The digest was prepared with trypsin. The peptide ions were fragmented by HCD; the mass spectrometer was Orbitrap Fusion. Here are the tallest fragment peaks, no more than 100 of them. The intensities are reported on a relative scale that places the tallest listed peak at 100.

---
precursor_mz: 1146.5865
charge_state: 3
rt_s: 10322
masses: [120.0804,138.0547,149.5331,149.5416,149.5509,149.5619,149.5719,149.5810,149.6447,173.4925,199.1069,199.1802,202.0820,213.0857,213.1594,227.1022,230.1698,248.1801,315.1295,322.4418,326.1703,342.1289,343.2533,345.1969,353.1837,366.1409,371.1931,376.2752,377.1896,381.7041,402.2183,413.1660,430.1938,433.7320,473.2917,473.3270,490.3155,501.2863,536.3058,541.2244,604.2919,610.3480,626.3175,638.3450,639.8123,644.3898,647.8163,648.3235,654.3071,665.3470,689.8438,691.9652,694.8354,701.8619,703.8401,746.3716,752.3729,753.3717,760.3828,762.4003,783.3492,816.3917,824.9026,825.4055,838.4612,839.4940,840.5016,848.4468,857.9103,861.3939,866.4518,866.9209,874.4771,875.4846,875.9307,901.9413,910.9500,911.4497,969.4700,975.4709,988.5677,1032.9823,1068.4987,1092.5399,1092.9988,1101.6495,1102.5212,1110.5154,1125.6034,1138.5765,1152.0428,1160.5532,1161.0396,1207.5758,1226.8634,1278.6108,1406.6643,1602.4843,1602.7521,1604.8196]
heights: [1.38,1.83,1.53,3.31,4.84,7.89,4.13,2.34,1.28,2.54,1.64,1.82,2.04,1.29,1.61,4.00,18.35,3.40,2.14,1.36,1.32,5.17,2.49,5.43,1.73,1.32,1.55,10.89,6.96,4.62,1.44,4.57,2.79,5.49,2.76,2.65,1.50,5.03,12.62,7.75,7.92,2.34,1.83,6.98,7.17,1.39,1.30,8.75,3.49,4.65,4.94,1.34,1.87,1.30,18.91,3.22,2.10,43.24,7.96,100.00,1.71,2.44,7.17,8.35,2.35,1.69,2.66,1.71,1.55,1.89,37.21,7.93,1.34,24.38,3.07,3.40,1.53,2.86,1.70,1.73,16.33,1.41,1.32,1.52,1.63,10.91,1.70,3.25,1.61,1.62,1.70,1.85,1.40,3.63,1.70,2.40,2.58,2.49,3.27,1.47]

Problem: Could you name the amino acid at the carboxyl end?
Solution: Lysine, symbol K.

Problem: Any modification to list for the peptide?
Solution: The answer is yes: a TMT 6/10/11-plex tag on the N-terminus, carbamidomethylation on C26 and a TMT 6/10/11-plex tag on K27.

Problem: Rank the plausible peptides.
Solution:
1. [+229.1629]-DGVHDIPEDAQLETAENSSVIIIPEC[+57.0215]K[+229.1629] 0.99

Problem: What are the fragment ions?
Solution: 376.28 -> y1; 536.31 -> y2; 665.35 -> y3; 762.40 -> y4; 381.70 -> y4^2; 875.48 -> y5; 988.57 -> y6; 1101.65 -> y7; 345.20 -> b1; 402.22 -> b2; 501.29 -> b3; 638.35 -> b4; 753.37 -> b5; 377.19 -> b5^2; 866.45 -> b6; 433.73 -> b6^2; 1207.58 -> b9; 604.29 -> b9^2; 1278.61 -> b10; 639.81 -> b10^2; 1406.66 -> b11; 703.84 -> b11^2; 760.38 -> b12^2; 824.90 -> b13^2; 910.95 -> b15^2; 975.47 -> b16^2; 648.32 -> y3-NH3; 848.45 -> b6-H2O; 694.84 -> b11-H2O^2; 816.39 -> b13-NH3^2; 866.92 -> b14-NH3^2; 901.94 -> b15-H2O^2; 1110.52 -> b19-H2O^2; 473.29 -> a3; 610.35 -> a4; 838.46 -> a6; 199.11 -> int. PE-CO; 202.08 -> int. NS; 213.16 -> int. VI; 227.10 -> int. PE; 315.13 -> int. DAQ; 326.17 -> int. DIP; 342.13 -> int. PED; 353.18 -> int. QLE-H2O; 371.19 -> int. QLE; 413.17 -> int. PEDA; 541.22 -> int. PEDAQ; 654.31 -> int. PEDAQL; 230.17 -> cleaved tag; 825.41 -> b13^2 13C; 911.45 -> b15^2 13C

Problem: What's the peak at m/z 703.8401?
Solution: m/z 703.8401 = b11^2; the first 11 residues (DGVHDIPEDAQ), charge 2+.

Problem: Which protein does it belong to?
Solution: Titin (A0A480SN35), residues 10631 to 10657; it is shared, with other genes numbering 19.

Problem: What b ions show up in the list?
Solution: b1, b2, b3, b4, b5, b6, b9, b10, b11, b12, b13, b15 and b16.

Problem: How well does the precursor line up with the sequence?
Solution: Calculated m/z 1146.5885 implies an error of -1.8 ppm.